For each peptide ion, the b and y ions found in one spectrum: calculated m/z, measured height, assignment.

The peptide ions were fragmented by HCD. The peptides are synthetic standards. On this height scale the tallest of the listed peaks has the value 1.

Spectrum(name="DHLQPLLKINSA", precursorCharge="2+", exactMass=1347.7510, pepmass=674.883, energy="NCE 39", peak_mz=[177.087,253.093,291.130,366.177,404.214,494.236,532.309,591.289,645.393,704.373,817.457,855.530,945.552], I=[0.033,1.000,0.017,0.397,0.005,0.177,0.063,0.018,0.021,0.048,0.044,0.032,0.007], annotation=["y2","b2","y3","b3","y4","b4","y5","b5","y6","b6","b7","y8","b8"])

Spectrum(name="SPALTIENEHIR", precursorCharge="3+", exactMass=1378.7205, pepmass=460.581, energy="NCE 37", peak_mz=[175.119,185.092,256.129,288.203,425.262,554.305,668.347,797.390,910.474,1011.522], I=[1.000,0.150,0.068,0.181,0.096,0.073,0.214,0.353,0.128,0.121], annotation=["y1","b2","b3","y2","y3","y4","y5","y6","y7","y8"])

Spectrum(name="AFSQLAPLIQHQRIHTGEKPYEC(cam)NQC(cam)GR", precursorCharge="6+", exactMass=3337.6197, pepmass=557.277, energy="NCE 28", peak_mz=[175.119,196.589,219.113,232.140,306.145,392.171,434.203,520.230,547.287,592.235,618.325,634.273,668.976,711.662,757.348,799.838,800.034,837.729,875.424,902.459,907.775,923.346,1183.462], I=[0.148,0.048,0.722,0.510,0.099,1.000,0.514,0.201,0.946,0.305,0.073,0.167,0.114,0.182,0.457,0.118,0.342,0.588,0.220,0.111,0.184,0.179,0.322], annotation=["y1","y3^2+","b2","y2","b3","y3","b4","y4","b5","y9^2+","b6","y5","y16^3+","y17^3+","y18^3+","y13^2+","y19^3+","y20^3+","y21^3+","b23^3+","y22^3+","y7","y9"])

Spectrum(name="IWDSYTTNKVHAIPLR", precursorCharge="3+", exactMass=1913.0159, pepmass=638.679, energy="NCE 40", peak_mz=[175.119,288.203,300.171,353.722,385.256,403.256,415.198,467.303,498.340,524.325,569.377,574.849,625.372,706.436,706.904,750.420,805.504,807.934,900.973,933.599,1047.642,1148.690,1249.738,1412.801,1499.833], I=[0.434,0.029,0.140,0.148,0.867,0.021,0.056,0.053,0.256,0.048,0.528,0.059,0.112,1.000,0.039,0.061,0.480,0.049,0.012,0.169,0.191,0.182,0.134,0.019,0.018], annotation=["y1","y2","b2","y6^2+","y3","y7^2+","b3","y8^2+","y4","y9^2+","y5","y10^2+","y11^2+","y6","y12^2+","y13^2+","y7","y14^2+","y15^2+","y8","y9","y10","y11","y12","y13"])

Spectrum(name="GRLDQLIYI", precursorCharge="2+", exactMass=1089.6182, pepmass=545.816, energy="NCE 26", peak_mz=[132.102,285.653,295.165,342.195,398.737,408.249,442.241,480.269,570.299,683.383,796.468,959.531], I=[0.096,0.008,0.580,0.077,0.068,0.012,0.028,0.020,0.051,0.360,1.000,0.218], annotation=["y1","b5^2+","y2","b6^2+","b7^2+","y3","b4","b8^2+","b5","b6","b7","b8"])

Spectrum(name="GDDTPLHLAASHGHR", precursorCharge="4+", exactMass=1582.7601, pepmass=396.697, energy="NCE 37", peak_mz=[173.056,175.119,253.633,288.083,297.149,312.178,329.174,332.667,366.869,368.186,369.199,399.220,424.728,493.257,506.258,549.799,593.290,598.326,664.327,735.365,848.449,985.507], I=[0.349,0.716,0.298,0.035,0.144,0.136,0.232,0.133,0.028,0.279,0.811,0.036,0.242,0.288,0.275,0.065,0.293,0.024,0.425,1.000,0.625,0.061], annotation=["b2","y1","y4^2+","b3","y5^2+","y2","y9^3+","y6^2+","y10^3+","y7^2+","y3","y11^3+","y8^2+","y9^2+","y4","y10^2+","y5","y11^2+","y6","y7","y8","y9"])

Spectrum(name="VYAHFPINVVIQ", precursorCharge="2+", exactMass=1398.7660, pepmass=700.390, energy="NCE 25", peak_mz=[147.076,260.160,263.139,359.229,458.297,471.235,471.745,521.279,570.814,572.340,618.303,627.356,782.477,828.440,929.545,942.483,1041.552,1066.604,1137.641,1140.620,1253.704], I=[0.675,0.935,0.008,0.085,0.017,0.025,0.220,1.000,0.482,0.009,0.213,0.077,0.019,0.060,0.005,0.205,0.502,0.005,0.011,0.999,0.419], annotation=["y1","y2","b2","y3","y4","b4","b8^2+","b9^2+","b10^2+","y5","b5","b11^2+","y7","b7","y8","b8","b9","y9","y10","b10","b11"])

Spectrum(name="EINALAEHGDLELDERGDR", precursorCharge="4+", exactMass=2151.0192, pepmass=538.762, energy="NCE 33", peak_mz=[175.119,243.134,252.138,316.659,347.167,357.177,374.173,428.214,430.715,471.224,495.236,514.238,537.917,551.778,575.611,599.290,602.627,609.291,632.311,637.305,637.802,706.332,770.853,806.372,862.914,898.432,903.437,1050.485,1102.549], I=[0.218,0.080,0.083,1.000,0.040,0.018,0.017,0.010,0.137,0.559,0.053,0.097,0.474,0.254,0.362,0.225,0.034,0.097,0.131,0.152,0.851,0.488,0.240,0.414,0.137,0.008,0.009,0.007,0.010], annotation=["y1","b2","y4^2+","y5^2+","y3","b3","y6^2+","b4","y7^2+","y12^3+","y8^2+","y13^3+","y14^3+","y9^2+","y15^3+","y16^3+","b16^3+","y10^2+","y5","y17^3+","y11^2+","y12^2+","y13^2+","y14^2+","y15^2+","y16^2+","b16^2+","b10","y9"])

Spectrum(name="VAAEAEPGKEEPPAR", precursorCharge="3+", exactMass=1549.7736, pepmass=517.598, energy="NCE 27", peak_mz=[171.113,175.119,220.634,242.150,343.209,371.193,440.262,442.230,490.762,555.283,569.304,590.801,655.323,690.841,698.347,726.360,980.516], I=[0.237,0.020,0.016,0.049,0.023,0.015,0.102,0.012,0.282,0.038,0.024,0.195,0.167,1.000,0.041,0.529,0.082], annotation=["b2","y1","y4^2+","b3","y3","b4","y4","b5","y9^2+","y10^2+","y5","y11^2+","y12^2+","y13^2+","y6","y14^2+","y9"])

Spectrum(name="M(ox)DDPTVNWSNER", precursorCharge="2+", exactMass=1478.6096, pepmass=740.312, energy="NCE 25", peak_mz=[175.119,263.070,304.162,378.097,418.204,475.149,503.241,505.237,551.767,576.197,609.281,675.265,691.316,789.308,805.359,904.427,975.388,1005.475,1062.420,1102.528,1176.463,1217.555,1305.505,1332.582], I=[0.057,0.521,0.049,0.886,0.091,0.047,0.004,0.390,0.422,0.121,0.117,0.259,0.332,0.088,1.000,0.229,0.077,0.109,0.012,0.998,0.005,0.166,0.008,0.044], annotation=["y1","b2","y2","b3","y3","b4","y8^2+","y4","y9^2+","b5","y10^2+","b6","y5","b7","y6","y7","b8","y8","b9","y9","b10","y10","b11","y11"])